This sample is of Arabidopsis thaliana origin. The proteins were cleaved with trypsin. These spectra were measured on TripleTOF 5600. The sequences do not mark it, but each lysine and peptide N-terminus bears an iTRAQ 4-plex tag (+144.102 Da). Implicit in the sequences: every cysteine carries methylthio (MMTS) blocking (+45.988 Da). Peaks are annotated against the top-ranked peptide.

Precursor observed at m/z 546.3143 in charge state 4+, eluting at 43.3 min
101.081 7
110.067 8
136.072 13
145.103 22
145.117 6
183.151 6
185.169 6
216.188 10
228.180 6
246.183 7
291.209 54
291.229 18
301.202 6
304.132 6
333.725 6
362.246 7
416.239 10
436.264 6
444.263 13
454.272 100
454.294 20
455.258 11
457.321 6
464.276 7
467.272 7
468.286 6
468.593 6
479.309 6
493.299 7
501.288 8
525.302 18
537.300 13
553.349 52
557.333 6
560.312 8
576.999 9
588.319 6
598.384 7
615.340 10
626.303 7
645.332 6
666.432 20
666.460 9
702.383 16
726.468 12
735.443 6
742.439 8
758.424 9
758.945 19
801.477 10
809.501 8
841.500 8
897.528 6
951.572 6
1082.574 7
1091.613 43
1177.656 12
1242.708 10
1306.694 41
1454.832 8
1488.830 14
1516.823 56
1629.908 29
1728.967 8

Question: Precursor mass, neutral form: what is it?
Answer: 2181.228 Da; that is (m/z − 1.00728) times 4.

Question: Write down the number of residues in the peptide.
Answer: The peptide is 15 residues long.

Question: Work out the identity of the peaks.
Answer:
  291.209 y1+ +K
  454.272 y2+ +Y
  553.349 y3+ +V
  666.432 y4+ +I
  333.725 y4++
  525.302 b7++
  1177.656 b8+ +Q
  1306.694 b9+ +E
  702.383 b10++ +P
  1516.823 b11+ +L
  1629.908 b12+ +I
  1728.967 b13+ +V
  645.332 b9-NH3++
  1488.830 a11+

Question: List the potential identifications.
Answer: VM[Oxidation]GTLKDQEPLIVYK (99%)

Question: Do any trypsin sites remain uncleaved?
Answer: Yes: after K6 (1 in all).